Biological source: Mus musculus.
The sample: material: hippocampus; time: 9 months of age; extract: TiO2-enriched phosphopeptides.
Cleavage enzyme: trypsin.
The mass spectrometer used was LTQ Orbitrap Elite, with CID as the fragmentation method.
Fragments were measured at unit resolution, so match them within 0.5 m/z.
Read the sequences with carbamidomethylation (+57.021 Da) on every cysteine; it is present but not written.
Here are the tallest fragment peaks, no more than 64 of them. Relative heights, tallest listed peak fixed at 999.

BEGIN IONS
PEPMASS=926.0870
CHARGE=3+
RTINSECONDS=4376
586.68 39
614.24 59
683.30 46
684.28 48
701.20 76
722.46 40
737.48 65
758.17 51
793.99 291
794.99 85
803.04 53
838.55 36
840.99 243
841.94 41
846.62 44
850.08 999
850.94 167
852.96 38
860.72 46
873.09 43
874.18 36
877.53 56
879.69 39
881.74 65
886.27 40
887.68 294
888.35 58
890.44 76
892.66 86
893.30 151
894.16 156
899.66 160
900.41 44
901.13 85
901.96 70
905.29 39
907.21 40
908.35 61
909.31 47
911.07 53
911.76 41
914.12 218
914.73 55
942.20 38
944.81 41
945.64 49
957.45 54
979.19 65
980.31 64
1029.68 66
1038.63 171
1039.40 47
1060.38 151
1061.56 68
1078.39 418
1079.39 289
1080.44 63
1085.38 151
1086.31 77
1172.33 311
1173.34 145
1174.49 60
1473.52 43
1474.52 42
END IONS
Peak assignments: y9 at 1085.38 | y10 at 1172.33 | y10++ at 586.68 | y13++ at 722.46 | y16++ at 850.08 | y17++ at 899.66 | y19++ at 1038.63 | b7 at 701.20 | b10 at 1078.39 | y16-H2O++ at 840.99 | b7-H2O at 683.30 | b10-H2O at 1060.38 | b16-H2O++ at 793.99 | precursor-H3PO4+++ at 893.30 | b10-H2O iso1 at 1061.56 | b10 iso1 at 1079.39 | y9 iso1 at 1086.31 | y10 iso1 at 1173.34
Hits:
1) TEATQGLDYVPSAGTISPTS[Phospho]SLEEDK - less likely
2) TEATQGLDYVPSAGTISPTSS[Phospho]LEEDK - less likely
3) TEATQGLDYVPSAGTIS[Phospho]PTSSLEEDK - less likely
The fragments leave the site open.
Observed mass: 2775.239 Da